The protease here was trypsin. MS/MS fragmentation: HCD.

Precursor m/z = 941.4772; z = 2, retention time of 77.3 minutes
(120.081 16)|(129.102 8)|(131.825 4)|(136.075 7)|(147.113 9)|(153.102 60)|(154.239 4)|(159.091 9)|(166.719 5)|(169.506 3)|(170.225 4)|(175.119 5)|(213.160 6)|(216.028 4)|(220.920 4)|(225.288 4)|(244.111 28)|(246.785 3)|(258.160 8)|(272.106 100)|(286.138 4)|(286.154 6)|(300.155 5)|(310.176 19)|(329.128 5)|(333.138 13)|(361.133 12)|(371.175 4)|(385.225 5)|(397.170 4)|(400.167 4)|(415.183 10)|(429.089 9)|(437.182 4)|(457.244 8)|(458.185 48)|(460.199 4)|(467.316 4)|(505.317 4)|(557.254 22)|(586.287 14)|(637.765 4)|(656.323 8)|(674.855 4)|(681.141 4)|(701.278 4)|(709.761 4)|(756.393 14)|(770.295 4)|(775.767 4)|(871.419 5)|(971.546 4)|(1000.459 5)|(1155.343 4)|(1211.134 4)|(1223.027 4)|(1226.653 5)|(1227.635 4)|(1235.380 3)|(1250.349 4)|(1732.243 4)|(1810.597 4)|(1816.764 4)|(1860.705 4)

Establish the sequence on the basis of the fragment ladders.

Since the precursor at m/z 941.4772 has charge 2+, its neutral mass is 1880.940 Da.

y-ion ladder, read starting at the C-terminus, from H2O plus a proton (19.018):
y1 147.113: +128.095 = K
y2 310.176: +163.063 = Y
y3 457.244: +147.068 = F
y4 586.287: +129.043 = E
y6 756.393: +170.106 = a mass that would fit A + V, or G + L/I
y7 871.419: +115.026 = D
y8 1000.459: +129.040 = E
Delta mass, final y ion to intact peptide (MH+): 881.49 = an unread stretch

b series read N-terminus first; origin at a proton (1.007):
b? 272.106: +271.099 = an unread stretch
b? 458.185: +186.079 = W
b? 557.254: +99.069 = V
b? 656.323: +99.069 = V

The complement of y 1000.459 lies 226.17 from b 656.323: maybe L/I + L/I

Combined: [271.099]WVV[226.17]ED[170.106]EFYK. These steps give only the mass of each gap.

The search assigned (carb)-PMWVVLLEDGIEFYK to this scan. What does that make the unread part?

271.099 = (carb)-PM (calculated 271.099)
226.17 = LL (calculated 226.168)
170.106 = GI (calculated 170.106)
Total: 1880.938 Da calculated, 1880.940 Da from the precursor.

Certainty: 99%
Identified fragments:
147.113 y1 +K
310.176 y2 +Y
457.244 y3 +F
586.287 y4 +E
756.393 y6 +GI
871.419 y7 +D
1000.459 y8 +E
272.106 b2 +(carb)-PM
458.185 b3 +W
557.254 b4 +V
656.323 b5 +V
129.102 y1-H2O
244.111 a2
213.160 int(VL)
258.160 int(WV-CO)
286.138 int(DGI)
286.154 int(WV)
300.155 int(GIE)
385.225 int(WVV)
415.183 int(LEDG)
120.081 immonium F
136.075 immonium Y
159.091 immonium W